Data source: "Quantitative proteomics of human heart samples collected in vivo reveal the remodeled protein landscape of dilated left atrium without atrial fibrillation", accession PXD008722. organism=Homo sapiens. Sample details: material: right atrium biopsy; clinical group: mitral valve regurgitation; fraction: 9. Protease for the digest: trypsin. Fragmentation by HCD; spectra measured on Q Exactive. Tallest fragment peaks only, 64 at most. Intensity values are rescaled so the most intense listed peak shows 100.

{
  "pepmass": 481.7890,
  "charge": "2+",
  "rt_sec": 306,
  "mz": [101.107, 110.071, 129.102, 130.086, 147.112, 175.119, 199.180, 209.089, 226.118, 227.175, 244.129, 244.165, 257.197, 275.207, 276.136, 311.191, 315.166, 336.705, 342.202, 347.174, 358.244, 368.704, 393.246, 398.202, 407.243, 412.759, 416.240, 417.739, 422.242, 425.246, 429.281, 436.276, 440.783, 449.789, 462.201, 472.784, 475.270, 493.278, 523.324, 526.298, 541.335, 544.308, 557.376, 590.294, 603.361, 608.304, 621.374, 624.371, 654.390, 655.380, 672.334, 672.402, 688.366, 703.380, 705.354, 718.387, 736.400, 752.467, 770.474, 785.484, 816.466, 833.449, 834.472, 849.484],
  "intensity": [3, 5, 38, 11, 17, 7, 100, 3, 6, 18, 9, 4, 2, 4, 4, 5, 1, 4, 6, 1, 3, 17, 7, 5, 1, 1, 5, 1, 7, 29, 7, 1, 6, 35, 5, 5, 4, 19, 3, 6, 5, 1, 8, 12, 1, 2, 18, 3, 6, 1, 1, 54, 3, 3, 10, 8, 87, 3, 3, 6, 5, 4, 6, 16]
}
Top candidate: LIDKAM(ox)KK
Confidence: 0.99
Modifications: oxidation on M6; Formula: C42H79N11O12S; Precursor error: +0.4 ppm; Matched intensity: 86%; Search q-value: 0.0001; Protein match: Mitochondrial fission 1 protein (FIS1, Q9Y3D6); Position in protein: 113-120; Order taken from the database: none
Assigned peaks: 101.107 [imm K], 129.102 [y1-H2O], 130.086 [y1-NH3], 147.112 [y1], 199.180 [a2], 227.175 [b2], 244.129 [int DK], 257.197 [y2-H2O], 275.207 [y2], 276.136 [int M(ox)K], 311.191 [y5^2+], 315.166 [int DKA], 336.705 [y6-CH4SO^2+], 342.202 [b3], 347.174 [int KAM(ox)], 358.244 [y3-CH4SO], 368.704 [y6^2+], 393.246 [y7-CH4SO^2+], 416.240 [y7-H2O^2+], 422.242 [y3], 425.246 [y7^2+], 429.281 [y4-CH4SO], 449.789 [parent-CH4SO^2+], 462.201 [int DKAM(ox)], 472.784 [parent-H2O^2+], 475.270 [y4-H2O], 493.278 [y4], 523.324 [b5-H2O], 541.335 [b5], 557.376 [y5-CH4SO], 621.374 [y5], 624.371 [b6-CH4SO], 672.402 [y6-CH4SO], 688.366 [b6], 718.387 [y6-H2O], 736.400 [y6], 752.467 [b7-CH4SO], 785.484 [y7-CH4SO], 816.466 [b7], 849.484 [y7]